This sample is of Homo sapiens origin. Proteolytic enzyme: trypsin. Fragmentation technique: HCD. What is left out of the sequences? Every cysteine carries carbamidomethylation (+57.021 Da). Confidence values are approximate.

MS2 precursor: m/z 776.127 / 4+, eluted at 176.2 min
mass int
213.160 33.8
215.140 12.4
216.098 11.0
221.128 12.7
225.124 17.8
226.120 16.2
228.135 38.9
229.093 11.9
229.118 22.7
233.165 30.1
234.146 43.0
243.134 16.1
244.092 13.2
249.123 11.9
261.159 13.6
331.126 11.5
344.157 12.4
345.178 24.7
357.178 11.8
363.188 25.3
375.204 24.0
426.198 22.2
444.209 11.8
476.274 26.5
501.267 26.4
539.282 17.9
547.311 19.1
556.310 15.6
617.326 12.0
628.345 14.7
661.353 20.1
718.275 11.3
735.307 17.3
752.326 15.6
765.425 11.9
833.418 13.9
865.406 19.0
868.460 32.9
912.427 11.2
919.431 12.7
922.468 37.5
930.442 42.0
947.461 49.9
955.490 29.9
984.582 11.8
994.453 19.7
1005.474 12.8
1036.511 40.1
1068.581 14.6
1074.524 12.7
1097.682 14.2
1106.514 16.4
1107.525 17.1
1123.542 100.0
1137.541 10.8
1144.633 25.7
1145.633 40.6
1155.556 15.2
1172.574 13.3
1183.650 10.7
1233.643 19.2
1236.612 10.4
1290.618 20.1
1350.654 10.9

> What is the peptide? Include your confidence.
VITNQYNNPAGLYSSENISNFNNALESK, probability 0.99

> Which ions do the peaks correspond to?
234.146 y2, 363.188 y3, 476.274 y4, 547.311 y5, 661.353 y6, 922.468 y8, 1036.511 y9, 1123.542 y10, 213.160 b2, 556.310 b5, 833.418 b7, 947.461 b8, 1172.574 b11, 345.178 y3-H2O, 1106.514 y10-NH3, 539.282 b5-NH3, 930.442 b8-NH3, 1155.556 b11-NH3, 215.140 int. IT, 216.098 int. TN, 225.124 int. LE-H2O, 226.120 int. PAG, 228.135 int. NI, 229.093 int. NN, 243.134 int. LE, 244.092 int. EN, 331.126 int. SEN, 344.157 int. TNQ, 357.178 int. ENI, 444.209 int. SENI, 1107.525 y10-NH3 isotope

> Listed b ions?
b2, b5, b7, b8 and b11.

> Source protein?
PDZ and LIM domain protein 1 (PDLIM1, O00151), residues 139 to 166.

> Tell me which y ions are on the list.
y2, y3, y4, y5, y6, y8, y9 and y10.